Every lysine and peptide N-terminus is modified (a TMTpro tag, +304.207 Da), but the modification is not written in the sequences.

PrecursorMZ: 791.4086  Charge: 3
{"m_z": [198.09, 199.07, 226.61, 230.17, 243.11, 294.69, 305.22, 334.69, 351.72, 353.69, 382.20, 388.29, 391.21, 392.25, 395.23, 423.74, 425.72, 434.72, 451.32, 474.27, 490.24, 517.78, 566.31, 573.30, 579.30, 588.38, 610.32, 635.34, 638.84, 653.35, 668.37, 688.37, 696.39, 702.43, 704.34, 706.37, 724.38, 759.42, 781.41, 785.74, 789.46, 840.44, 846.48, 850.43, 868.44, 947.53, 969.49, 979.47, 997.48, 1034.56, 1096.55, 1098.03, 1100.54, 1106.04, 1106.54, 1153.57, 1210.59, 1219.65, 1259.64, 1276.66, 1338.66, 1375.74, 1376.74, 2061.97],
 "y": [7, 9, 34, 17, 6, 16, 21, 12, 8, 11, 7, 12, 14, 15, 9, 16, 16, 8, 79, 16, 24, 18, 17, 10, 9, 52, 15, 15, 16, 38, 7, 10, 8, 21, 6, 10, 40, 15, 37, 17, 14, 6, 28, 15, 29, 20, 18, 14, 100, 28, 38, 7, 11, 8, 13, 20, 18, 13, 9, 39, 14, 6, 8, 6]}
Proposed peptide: SSSSAGSEVGGQSTGSNHK
ID confidence: 99%
Also possible: nothing close
Modified residues: only the fixed ones
Error: +7.5 ppm
Residues the ladder does not order: none
Assigned peaks: 451.32 [y1 +K] | 588.38 [y2 +H] | 294.69 [y2 2+] | 702.43 [y3 +N] | 351.72 [y3 2+] | 789.46 [y4 +S] | 395.23 [y4 2+] | 846.48 [y5 +G] | 423.74 [y5 2+] | 947.53 [y6 +T] | 474.27 [y6 2+] | 1034.56 [y7 +S] | 517.78 [y7 2+] | 1219.65 [y9 +GQ] | 610.32 [y9 2+] | 1276.66 [y10 +G] | 638.84 [y10 2+] | 1375.74 [y11 +V] | 688.37 [y11 2+] | 392.25 [b1 +S] | 566.31 [b3 +SS] | 653.35 [b4 +S] | 724.38 [b5 +A] | 781.41 [b6 +G] | 868.44 [b7 +S] | 997.48 [b8 +E] | 1096.55 [b9 +V] | 1153.57 [b10 +G] | 1210.59 [b11 +G] | 1338.66 [b12 +Q] | 573.30 [y8-NH3 2+] | 1259.64 [y10-NH3] | 635.34 [b4-H2O] | 706.37 [b5-H2O] | 850.43 [b7-H2O] | 979.47 [b8-H2O] | 696.39 [a5] | 840.44 [a7] | 969.49 [a8] | 785.74 [prec-NH3 3+] | 243.11 [internal GGQ] | 305.22 [whole tag] | 1376.74 [y11 M+1]

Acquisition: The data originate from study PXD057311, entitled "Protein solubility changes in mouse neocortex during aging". The sample originates from Mus musculus. Experimental condition: run type: fraction series; material: neocortex; fraction: basic pH fraction 54. The protease used was trypsin. The spectra come from Orbitrap Exploris 480, and fragmentation was by HCD.